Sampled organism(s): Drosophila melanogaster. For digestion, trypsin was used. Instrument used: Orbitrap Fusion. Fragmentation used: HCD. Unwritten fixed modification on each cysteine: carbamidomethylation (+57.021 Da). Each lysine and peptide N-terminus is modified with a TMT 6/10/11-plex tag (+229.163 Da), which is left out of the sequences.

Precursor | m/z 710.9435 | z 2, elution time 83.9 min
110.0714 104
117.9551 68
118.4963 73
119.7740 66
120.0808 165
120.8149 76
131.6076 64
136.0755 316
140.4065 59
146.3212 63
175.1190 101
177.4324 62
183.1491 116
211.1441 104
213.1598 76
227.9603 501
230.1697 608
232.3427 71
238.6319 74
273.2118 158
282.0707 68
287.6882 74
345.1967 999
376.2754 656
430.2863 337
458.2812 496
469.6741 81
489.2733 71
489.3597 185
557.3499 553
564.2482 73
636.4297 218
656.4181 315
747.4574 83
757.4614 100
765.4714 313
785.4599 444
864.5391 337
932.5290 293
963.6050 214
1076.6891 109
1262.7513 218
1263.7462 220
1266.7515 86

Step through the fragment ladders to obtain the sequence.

The precursor has m/z 710.9435 and charge 2+, which gives a neutral mass of 1419.872 Da.

From a start of water plus a proton (19.018), the y ions read from the C-terminal end:
y1 376.2754: +357.2576 = K(+229.16)
y2 489.3597: +113.0843 = L/I
y3 636.4297: +147.0700 = F
y4 765.4714: +129.0417 = E
y5 864.5391: +99.0677 = V
y6 963.6050: +99.0659 = V
y7 1076.6891: +113.0841 = L/I
End of the y ladder to MH+: 344.19 = D with the terminal +229.16

b ladder as read from the N-terminus, with a proton (1.007) as the base:
b1 345.1967: +344.1894 = D with the terminal +229.16
b2 458.2812: +113.0845 = L/I
b3 557.3499: +99.0687 = V
b4 656.4181: +99.0682 = V
b5 785.4599: +129.0418 = E
b6 932.5290: +147.0691 = F
From: last b ion; to: whole peptide (MH+ - H2O); difference: 470.34 = possibly K(+229.16) + L/I

The matched sequence, DIVVEFIK, has a theoretical mass of 1419.874 Da. The steps do not tell L from I, so the letters chosen there are not shown by the ladders.

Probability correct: 99%
Assignments: 120.0808 [imm F]; 213.1598 [internal IV]; 230.1697 [intact tag]; 345.1967 [b(1)]; 376.2754 [y(1)]; 430.2863 [a(2)]; 458.2812 [b(2)]; 489.2733 [internal VEFI]; 489.3597 [y(2)]; 557.3499 [b(3)]; 636.4297 [y(3)]; 656.4181 [b(4)]; 747.4574 [y(4)-18]; 757.4614 [a(5)]; 765.4714 [y(4)]; 785.4599 [b(5)]; 864.5391 [y(5)]; 932.5290 [b(6)]; 963.6050 [y(6)]; 1076.6891 [y(7)]